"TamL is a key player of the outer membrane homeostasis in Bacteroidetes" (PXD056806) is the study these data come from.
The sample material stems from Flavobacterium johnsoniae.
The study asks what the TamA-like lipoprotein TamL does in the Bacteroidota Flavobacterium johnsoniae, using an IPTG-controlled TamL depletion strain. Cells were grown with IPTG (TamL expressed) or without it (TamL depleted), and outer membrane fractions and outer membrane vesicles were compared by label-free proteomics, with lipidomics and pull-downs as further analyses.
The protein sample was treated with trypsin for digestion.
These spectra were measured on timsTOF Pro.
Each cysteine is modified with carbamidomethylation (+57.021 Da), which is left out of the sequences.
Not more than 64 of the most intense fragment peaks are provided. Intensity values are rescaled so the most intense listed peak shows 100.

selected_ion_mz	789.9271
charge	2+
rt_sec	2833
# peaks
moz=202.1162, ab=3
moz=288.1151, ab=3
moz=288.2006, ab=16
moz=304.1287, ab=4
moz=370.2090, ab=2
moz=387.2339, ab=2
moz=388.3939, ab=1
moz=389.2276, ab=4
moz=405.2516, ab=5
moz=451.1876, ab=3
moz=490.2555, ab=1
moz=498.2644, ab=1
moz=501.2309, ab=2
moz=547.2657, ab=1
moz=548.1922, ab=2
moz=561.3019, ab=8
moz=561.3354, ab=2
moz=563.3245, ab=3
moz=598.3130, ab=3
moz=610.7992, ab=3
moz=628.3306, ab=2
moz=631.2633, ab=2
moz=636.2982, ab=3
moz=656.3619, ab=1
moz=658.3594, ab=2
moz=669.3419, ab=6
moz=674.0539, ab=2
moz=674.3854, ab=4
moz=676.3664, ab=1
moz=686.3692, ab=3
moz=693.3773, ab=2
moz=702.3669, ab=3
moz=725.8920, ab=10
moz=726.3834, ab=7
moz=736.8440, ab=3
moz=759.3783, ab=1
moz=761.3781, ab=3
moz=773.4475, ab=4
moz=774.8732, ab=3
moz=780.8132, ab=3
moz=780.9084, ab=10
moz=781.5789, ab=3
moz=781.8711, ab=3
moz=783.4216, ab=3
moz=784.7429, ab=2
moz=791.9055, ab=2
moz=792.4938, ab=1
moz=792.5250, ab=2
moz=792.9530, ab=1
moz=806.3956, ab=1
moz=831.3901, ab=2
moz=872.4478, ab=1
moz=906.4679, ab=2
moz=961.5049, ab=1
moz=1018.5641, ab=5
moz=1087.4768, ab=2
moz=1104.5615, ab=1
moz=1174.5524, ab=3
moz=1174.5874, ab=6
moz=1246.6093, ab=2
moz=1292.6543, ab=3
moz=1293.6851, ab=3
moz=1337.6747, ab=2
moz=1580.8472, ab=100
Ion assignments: 288.2006 y2, 387.2339 y7++, 405.2516 b3, 451.1876 int(YGTE), 490.2555 y4, 561.3019 y5, 563.3245 b5, 656.3619 y6-H2O, 669.3419 y12++, 674.3854 y6, 725.8920 y13++, 773.4475 y7, 780.9084 prec-H2O++, 806.3956 b7, 1018.5641 b9, 1174.5874 y11, 1337.6747 y12
Rank 1: KLYGTENVIASDIR, firm
Mods: none
Calculated monoisotopic mass: 1577.8413 Da
Precursor error: -1.1 ppm
Intensity explained: 29%
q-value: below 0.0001